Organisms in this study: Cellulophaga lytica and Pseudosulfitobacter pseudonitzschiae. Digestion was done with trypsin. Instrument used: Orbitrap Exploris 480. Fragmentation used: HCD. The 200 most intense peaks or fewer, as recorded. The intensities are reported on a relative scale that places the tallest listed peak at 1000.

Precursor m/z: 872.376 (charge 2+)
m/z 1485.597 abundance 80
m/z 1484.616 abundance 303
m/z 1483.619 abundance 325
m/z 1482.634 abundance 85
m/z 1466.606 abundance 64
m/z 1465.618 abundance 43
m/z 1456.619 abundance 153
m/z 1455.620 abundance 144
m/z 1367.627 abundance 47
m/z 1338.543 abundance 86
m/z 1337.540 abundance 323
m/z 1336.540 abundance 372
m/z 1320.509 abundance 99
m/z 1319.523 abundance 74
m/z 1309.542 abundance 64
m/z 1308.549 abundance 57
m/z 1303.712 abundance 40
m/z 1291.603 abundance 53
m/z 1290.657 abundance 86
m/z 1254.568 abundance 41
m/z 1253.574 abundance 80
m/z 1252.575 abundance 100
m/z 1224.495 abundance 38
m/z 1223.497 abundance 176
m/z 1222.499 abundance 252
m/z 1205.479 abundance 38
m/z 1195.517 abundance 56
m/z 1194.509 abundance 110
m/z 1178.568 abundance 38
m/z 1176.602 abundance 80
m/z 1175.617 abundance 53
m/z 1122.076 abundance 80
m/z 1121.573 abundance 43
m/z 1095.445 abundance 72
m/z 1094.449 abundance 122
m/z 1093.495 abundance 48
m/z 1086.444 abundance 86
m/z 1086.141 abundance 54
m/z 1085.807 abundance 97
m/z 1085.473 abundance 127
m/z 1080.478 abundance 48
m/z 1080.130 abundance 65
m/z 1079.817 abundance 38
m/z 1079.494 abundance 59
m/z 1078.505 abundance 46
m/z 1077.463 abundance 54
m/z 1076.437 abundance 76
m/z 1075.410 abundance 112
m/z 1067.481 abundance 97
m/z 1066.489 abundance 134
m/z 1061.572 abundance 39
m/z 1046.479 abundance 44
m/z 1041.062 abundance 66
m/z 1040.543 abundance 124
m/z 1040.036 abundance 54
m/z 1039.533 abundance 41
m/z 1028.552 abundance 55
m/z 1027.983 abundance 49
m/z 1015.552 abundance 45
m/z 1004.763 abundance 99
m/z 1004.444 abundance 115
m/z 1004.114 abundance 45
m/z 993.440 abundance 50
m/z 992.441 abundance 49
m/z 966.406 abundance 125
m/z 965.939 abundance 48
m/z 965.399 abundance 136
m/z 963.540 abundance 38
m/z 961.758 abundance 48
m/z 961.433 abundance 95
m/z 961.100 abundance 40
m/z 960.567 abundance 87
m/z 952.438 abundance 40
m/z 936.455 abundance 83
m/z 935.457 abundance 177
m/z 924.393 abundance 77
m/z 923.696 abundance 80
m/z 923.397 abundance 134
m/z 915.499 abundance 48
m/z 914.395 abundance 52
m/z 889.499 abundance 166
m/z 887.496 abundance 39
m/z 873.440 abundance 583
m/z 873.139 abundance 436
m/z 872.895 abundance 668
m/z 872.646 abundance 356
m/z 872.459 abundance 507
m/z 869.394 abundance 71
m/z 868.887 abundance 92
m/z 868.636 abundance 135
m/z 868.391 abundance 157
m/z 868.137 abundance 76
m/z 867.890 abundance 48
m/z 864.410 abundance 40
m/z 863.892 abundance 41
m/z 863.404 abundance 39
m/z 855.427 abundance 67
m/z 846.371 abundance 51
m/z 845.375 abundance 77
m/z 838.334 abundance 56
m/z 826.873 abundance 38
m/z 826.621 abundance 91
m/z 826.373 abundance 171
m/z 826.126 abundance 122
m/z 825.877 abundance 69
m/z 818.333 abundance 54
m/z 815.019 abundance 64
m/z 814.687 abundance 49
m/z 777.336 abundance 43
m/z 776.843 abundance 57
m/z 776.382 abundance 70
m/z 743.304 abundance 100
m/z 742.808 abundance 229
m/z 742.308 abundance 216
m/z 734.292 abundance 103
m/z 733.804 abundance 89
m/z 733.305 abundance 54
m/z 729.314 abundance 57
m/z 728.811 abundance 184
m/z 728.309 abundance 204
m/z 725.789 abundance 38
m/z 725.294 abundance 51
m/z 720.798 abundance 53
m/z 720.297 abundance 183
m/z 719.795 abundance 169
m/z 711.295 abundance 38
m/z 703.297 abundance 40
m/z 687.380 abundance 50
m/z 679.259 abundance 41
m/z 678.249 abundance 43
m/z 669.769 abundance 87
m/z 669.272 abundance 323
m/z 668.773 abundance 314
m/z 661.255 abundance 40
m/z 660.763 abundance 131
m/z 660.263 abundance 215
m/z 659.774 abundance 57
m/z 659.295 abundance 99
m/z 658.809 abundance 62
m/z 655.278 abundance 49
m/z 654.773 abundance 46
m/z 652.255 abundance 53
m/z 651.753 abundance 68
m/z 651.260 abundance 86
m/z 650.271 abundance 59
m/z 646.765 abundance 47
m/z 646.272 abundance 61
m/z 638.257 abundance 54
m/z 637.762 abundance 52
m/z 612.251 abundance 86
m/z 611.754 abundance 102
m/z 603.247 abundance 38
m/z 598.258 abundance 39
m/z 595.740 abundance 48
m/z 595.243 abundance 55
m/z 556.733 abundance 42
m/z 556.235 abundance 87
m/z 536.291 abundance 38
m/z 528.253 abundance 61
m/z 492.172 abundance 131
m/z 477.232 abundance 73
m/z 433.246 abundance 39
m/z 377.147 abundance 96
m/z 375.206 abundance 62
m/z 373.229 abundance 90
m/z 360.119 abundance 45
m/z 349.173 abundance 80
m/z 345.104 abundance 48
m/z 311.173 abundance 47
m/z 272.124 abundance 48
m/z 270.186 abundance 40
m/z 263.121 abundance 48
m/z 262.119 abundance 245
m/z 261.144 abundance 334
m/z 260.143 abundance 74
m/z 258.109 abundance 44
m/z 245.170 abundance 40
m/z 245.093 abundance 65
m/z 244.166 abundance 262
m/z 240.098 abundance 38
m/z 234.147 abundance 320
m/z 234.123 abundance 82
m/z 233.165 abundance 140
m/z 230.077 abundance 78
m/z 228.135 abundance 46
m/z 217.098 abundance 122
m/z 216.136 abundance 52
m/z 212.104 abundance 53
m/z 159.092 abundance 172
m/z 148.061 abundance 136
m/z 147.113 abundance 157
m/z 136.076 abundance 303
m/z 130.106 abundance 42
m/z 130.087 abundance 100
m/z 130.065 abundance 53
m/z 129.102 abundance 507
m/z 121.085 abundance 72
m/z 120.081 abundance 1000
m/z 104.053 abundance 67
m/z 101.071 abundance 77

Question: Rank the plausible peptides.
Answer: FNDDWMREQNFIE
Est. probability: 99%
Close rivals: none close

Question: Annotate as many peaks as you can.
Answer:
101.071 Q immonium
104.053 M immonium
120.081 F immonium
121.085 F immonium 13C
148.061 y1
159.092 W immonium
234.123 a2
245.093 b2-17
261.144 y2
262.119 b2
263.121 b2 13C
345.104 int NDD
360.119 b3-17
375.206 int NFI
377.147 b3
492.172 b4
528.253 int REQN
603.247 b9-17^2
611.754 b9^2
612.251 b9^2 13C
659.774 b10-18^2
660.263 b10-17^2
660.763 b10-17^2 13C
668.773 b10^2
669.272 b10^2 13C
669.769 b10^2 13C2
678.249 b5
733.305 b11-18^2
733.804 b11-17^2
742.308 b11^2
742.808 b11^2 13C
743.304 b11^2 13C2
935.457 y7
936.455 y7 13C
965.399 b7
966.406 b7 13C
1066.489 y8
1076.437 b8-18
1094.449 b8
1095.445 b8 13C
1194.509 a9
1195.517 a9 13C
1205.479 b9-17
1222.499 b9
1223.497 b9 13C
1224.495 b9 13C2
1252.575 y9
1253.574 y9 13C
1254.568 y9 13C2
1308.549 a10
1309.542 a10 13C
1319.523 b10-17
1336.540 b10
1337.540 b10 13C
1338.543 b10 13C2
1367.627 y10
1455.620 a11
1456.619 a11 13C
1465.618 b11-18
1466.606 b11-17
1482.634 y11
1483.619 b11
1484.616 b11 13C

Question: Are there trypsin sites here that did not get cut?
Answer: 1: after R7.